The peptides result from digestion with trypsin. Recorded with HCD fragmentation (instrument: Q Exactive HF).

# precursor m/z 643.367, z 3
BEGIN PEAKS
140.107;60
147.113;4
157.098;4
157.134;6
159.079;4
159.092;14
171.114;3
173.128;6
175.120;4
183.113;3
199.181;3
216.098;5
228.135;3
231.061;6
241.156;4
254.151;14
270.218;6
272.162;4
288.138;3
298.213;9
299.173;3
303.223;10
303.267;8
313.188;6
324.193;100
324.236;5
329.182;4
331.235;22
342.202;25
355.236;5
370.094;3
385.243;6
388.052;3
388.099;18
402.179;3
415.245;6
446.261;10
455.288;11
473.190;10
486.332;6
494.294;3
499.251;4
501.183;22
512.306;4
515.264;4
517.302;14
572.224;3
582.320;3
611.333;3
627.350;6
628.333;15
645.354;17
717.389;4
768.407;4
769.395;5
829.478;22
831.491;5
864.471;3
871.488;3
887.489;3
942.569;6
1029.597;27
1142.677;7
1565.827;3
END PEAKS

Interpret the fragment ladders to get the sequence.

From precursor m/z 643.367 and charge 3+, the neutral mass comes to 1927.079 Da.

y series, read from the C-terminus, starting from water plus a proton (19.018):
y1 147.113: +128.095 = K
y(n) 331.235: +184.122 = a gap that may be A + L/I (this step gives no order)
y(n) 446.261: +115.026 = D
y(n) 517.302: +71.041 = A
y(n) 645.354: +128.052 = Q
y(n) 829.478: +184.124 = a gap that may be A + L/I (this step gives no order)
y(n) 942.569: +113.091 = L/I
y(n) 1029.597: +87.028 = S
y(n) 1142.677: +113.080 = L/I
What remains between the final y ion and the whole peptide (MH+)? 785.41 = a gap (residues unknown)

b series read N-terminus first; origin at a proton (1.007):
b2 159.079: +158.072 = a gap that may be A + S, or G + T (this step gives no order)
b3 272.162: +113.083 = L/I
b4 385.243: +113.081 = L/I

Given the precursor mass, the b ion at 385.243 and the y ion at 1142.677 break bonds that are 401.17 apart: a gap (residues unknown)

That gives [gap 158.072]LL[gap 401.17]LSL[gap 184.124]QAD[gap 184.122]K; these steps do not settle the rest. Read L as L or I.

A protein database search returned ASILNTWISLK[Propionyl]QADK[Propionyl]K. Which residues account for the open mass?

158.072: AS, 158.069 by calculation
401.17: NTW, 401.170 by calculation
184.124: K[Propionyl], 184.121 by calculation
184.122: K[Propionyl], 184.121 by calculation
Its calculated mass is 1927.078 Da, and the precursor gives 1927.079.

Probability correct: 0.90
Fragment ions: [(147.113, "y1"), (159.079, "b2"), (159.092, "immonium W"), (254.151, "b3-H2O"), (272.162, "b3"), (329.182, "internal LNT"), (331.235, "y2"), (385.243, "b4"), (402.179, "internal NTW"), (415.245, "y6(2+)"), (446.261, "y3"), (499.251, "internal K[Propionyl]QAD"), (515.264, "internal LNTW"), (517.302, "y4"), (582.320, "b6-H2O"), (627.350, "y5-H2O"), (628.333, "y5-NH3"), (645.354, "y5"), (768.407, "b7-H2O"), (769.395, "b7-NH3"), (829.478, "y6"), (942.569, "y7"), (1029.597, "y8"), (1142.677, "y9")]